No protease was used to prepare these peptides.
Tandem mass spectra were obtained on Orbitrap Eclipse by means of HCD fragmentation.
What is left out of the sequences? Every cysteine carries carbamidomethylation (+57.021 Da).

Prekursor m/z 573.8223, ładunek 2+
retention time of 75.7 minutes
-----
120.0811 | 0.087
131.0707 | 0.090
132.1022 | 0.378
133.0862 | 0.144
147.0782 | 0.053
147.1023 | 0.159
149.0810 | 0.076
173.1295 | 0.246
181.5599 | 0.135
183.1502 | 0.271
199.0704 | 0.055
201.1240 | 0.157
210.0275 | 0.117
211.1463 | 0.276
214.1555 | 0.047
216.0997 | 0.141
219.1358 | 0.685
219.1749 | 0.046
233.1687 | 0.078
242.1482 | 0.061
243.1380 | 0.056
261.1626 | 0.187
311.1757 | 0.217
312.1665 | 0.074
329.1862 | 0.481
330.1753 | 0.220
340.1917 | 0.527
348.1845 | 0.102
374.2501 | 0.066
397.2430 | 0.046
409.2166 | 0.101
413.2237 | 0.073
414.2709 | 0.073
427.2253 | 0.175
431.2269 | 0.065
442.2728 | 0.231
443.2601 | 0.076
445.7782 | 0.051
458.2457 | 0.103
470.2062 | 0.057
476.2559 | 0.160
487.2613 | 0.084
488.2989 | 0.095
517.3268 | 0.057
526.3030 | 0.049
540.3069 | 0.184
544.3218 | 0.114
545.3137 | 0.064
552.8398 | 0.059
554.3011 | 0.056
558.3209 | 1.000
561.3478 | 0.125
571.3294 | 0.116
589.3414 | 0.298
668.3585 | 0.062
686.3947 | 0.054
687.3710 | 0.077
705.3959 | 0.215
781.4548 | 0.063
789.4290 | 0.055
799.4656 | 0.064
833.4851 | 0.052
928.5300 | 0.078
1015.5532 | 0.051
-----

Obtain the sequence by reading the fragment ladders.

A neutral mass of 1145.630 Da follows from the precursor at m/z 573.8223 with charge 2+.

y ladder (C-terminus first), start = water + proton (19.018):
y1 132.1022: +113.0844 = L/I
y2 219.1358: +87.0336 = S
y3 348.1845: +129.0487 = E
y5 558.3209: +210.1364 = a gap that may be L/I + P (this step gives no order)
y6 705.3959: +147.0750 = F
Delta mass, final y ion to intact peptide (MH+): 441.24 = a gap, not read here

b ions read from the N-terminal end; the starting point is a proton (1.007):
b2 201.1240: +200.1167 = a gap that may be L/I + S, or T + V (this step gives no order)
b3 329.1862: +128.0622 = Q
b4 442.2728: +113.0866 = L/I
b5 589.3414: +147.0686 = F
b6 686.3947: +97.0533 = P
b7 799.4656: +113.0709 = L/I
b9 1015.5532: +216.0876 = a gap that may be D + T, or E + S (this step gives no order)
From the last b ion to the whole peptide (MH+, less water): 113.07 = L/I

The steps fix (200.1167 Da)QLFPLESL, where a mass stands for residues that they leave open. I and L are not distinguished.

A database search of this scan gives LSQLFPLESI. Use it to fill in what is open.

200.1167: LS, 200.116 by calculation
Peptide mass: 1145.633 Da (calculated).

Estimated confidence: 0.99
Annotation:
- immonium F, 120.0811
- y1+, 132.1022
- a2+, 173.1295
- internal PL-CO, 183.1502
- b2+, 201.1240
- internal PL, 211.1463
- internal SQ, 216.0997
- y2+, 219.1358
- internal LF-CO, 233.1687
- internal LE, 243.1380
- internal LF, 261.1626
- b3-H2O+, 311.1757
- b3+, 329.1862
- y3-H2O+, 330.1753
- internal PLE, 340.1917
- y3+, 348.1845
- internal PLES, 427.2253
- b4+, 442.2728
- y4-H2O+, 443.2601
- internal SQLF, 476.2559
- internal FPLE, 487.2613
- y5-H2O+, 540.3069
- y5+, 558.3209
- a5+, 561.3478
- b5-H2O+, 571.3294
- b5+, 589.3414
- b6+, 686.3947
- y6-H2O+, 687.3710
- y6+, 705.3959
- b7-H2O+, 781.4548
- b7+, 799.4656
- b8+, 928.5300
- b9+, 1015.5532